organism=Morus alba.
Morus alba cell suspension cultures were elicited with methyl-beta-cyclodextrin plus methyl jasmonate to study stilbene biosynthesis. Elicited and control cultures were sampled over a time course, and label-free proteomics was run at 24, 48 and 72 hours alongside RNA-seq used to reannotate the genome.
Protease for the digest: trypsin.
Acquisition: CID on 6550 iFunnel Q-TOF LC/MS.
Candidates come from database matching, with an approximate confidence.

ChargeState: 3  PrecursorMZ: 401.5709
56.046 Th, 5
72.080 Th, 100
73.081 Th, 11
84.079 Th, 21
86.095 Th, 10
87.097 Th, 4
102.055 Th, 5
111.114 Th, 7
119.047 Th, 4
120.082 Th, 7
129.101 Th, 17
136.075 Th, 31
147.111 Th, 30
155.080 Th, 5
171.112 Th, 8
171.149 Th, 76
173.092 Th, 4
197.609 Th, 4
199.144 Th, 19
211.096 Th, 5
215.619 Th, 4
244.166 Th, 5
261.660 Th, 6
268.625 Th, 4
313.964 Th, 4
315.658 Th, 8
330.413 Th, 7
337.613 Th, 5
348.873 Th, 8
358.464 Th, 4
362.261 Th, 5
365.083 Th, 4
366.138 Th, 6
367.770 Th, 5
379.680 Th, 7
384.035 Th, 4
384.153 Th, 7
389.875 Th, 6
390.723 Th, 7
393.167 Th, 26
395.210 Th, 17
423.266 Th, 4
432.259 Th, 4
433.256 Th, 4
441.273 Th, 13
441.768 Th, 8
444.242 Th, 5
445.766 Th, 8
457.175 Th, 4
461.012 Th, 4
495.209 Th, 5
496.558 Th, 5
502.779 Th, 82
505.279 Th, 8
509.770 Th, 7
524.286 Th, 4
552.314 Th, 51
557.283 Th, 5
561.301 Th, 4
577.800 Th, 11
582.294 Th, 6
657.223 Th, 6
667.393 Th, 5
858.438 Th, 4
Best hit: VVDRPNVYIK (0.90)
Modifications: none; Chemical formula: C55H91N15O15; Precursor error: +7.4 ppm; Backbone bonds with an ion: 4 of 9; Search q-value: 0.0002; Observed mass: 1201.691 Da
Interpreted peaks:
147.11: y1
423.27: y3
502.78: y8++
552.31: y9++
199.14: b2
390.72: b7++
129.10: y1-H2O
171.15: a2
72.08: V immonium
86.10: L/I immonium
136.08: Y immonium
73.08: V immonium iso1